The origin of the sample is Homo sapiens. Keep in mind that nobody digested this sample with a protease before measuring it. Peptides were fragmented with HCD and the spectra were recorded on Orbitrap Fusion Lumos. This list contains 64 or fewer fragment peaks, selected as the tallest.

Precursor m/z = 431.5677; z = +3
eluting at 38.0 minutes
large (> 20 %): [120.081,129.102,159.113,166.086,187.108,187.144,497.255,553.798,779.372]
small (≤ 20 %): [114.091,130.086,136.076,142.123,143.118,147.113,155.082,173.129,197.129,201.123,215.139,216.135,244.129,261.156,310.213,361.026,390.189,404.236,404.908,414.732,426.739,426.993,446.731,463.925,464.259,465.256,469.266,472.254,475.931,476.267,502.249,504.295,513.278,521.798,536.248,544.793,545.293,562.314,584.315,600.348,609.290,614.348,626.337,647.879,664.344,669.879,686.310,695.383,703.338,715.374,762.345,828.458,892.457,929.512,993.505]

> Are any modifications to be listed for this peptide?
Yes, list oxidation on M8.

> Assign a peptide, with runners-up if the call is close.
SVLTIDKM[Oxidation]QNK
How sure: almost certain

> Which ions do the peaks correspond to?
y_1-H2O 129.102, y_1-NH3 130.086, y_1 147.113, a_2 159.113, b_2 187.108, internal LT-CO 187.144, internal LT-H2O 197.129, internal LT 215.139, y_2-NH3 244.129, y_2 261.156, y_6(2+) 390.189, y_7-CH4SO(2+) 414.732, y_7(2+) 446.731, y_8-CH4SO(2+) 465.256, y_4-CH4SO 472.254, y_8(2+) 497.255, y_9-CH4SO(2+) 521.798, y_4 536.248, y_9-H2O(2+) 544.793, y_9(2+) 553.798, y_5-CH4SO 600.348, y_5 664.344, y_6-CH4SO 715.374, y_6-NH3 762.345, y_6 779.372, y_7-CH4SO 828.458, y_7 892.457, y_8-CH4SO 929.512, y_8 993.505

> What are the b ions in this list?
b2.

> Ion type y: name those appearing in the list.
y1, y2, y4, y5, y6, y7, y8 and y9.

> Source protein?
Vascular endothelial growth factor receptor 1 (FLT1, P17948), residues 294 to 304.